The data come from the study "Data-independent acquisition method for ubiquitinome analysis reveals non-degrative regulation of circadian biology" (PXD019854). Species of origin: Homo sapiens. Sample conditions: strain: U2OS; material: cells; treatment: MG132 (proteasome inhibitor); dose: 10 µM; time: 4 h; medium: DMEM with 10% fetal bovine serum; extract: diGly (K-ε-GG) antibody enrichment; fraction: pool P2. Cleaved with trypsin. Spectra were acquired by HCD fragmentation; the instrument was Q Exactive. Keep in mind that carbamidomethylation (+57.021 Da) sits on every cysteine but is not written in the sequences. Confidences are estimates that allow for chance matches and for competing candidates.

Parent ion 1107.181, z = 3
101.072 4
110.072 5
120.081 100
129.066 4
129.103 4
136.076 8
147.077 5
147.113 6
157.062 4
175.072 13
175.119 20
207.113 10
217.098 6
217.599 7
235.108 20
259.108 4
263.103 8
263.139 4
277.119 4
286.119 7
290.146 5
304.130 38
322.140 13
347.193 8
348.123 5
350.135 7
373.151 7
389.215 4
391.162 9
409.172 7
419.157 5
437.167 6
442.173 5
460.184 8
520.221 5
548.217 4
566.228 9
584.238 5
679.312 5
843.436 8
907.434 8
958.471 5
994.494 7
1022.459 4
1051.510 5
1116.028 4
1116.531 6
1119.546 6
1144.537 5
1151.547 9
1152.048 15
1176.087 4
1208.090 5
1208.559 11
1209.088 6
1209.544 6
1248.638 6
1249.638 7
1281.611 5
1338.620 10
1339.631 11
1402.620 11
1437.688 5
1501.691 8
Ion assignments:
175.12,y1
290.15,y2
389.22,y3
907.43,y8
1022.46,y9
1402.62,y12
1501.69,y13
958.47,y17^2
1051.51,y19^2
1116.03,y20^2
1151.55,y21^2
1208.09,y22^2
1281.61,y23^2
175.07,b2
322.14,b3
409.17,b4
843.44,y8-64
1144.54,y10-64
1338.62,y12-64
1437.69,y13-64
1119.55,y21-64^2
1176.09,y22-64^2
157.06,b2-18
304.13,b3-18
391.16,b4-18
147.08,a2
207.11,internal-SF-28
217.10,internal-SF-18
235.11,internal-SF
263.10,internal-FD
350.14,internal-SFD
437.17,internal-SSFD
110.07,Imm-H
120.08,Imm-F
1116.53,y20^2+i
1152.05,y21^2+i
1339.63,y12-64+i
Top candidate: SSFSSFDFLAEDASTLIVGHWDGNM[Oxidation]SLVDR
Assignment confidence: 0.99
Lower-ranked matches: n/a
Modifications: oxidation on M25; Molecular formula: C146H215N37O50S; Bond coverage: 16 of 29; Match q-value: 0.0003; Protein: WD repeat-containing protein 76 (WDR76, Q9H967); Location: 404-433; Neutral mass: 3318.521 Da; Stretches of unproven order: S5-D7, D12-A13, S14-I17, G19-W21, G23-L27